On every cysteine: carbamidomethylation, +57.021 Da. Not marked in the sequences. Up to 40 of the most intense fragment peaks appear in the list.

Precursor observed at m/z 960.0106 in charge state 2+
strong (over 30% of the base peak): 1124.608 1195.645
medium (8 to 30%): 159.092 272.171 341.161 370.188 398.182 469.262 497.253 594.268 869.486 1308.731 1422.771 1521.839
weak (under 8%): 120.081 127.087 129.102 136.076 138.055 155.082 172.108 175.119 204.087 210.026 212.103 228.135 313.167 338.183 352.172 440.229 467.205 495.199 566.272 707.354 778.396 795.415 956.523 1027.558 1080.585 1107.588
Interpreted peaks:
mz,ion
175.12,y1
272.17,y2
869.49,y8
956.52,y9
1027.56,y10
1124.61,y11
1195.65,y12
1308.73,y13
1422.77,y14
1521.84,y15
155.08,b2
212.10,b3
398.18,b4
497.25,b5
795.42,b8
1107.59,y11-NH3
594.27,b6-NH3
707.35,b7-NH3
778.40,b8-NH3
127.09,a2
370.19,a4
228.14,internal NL
341.16,internal PGW
440.23,internal PGWV
159.09,immonium W
Match: GPGWVNLAPASPGQLTTPR (99%)
Modifications: none; Calculated mass: 1918.0061 Da; Error: +0.3 ppm; Intensity explained: 81%; Backbone bonds with an ion: 12 of 18; Taxon: Homo sapiens; Neutral mass: 1918.007 Da; Residues whose order the peaks leave open: G1-P2, P12-T17

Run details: Biological source: Homo sapiens. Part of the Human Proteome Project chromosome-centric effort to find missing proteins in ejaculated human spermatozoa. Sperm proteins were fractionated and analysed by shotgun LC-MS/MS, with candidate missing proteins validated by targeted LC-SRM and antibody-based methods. Recorded for this sample: material: ejaculated spermatozoa. Enzymatic digestion was performed using trypsin. MS2 fragmentation method: HCD.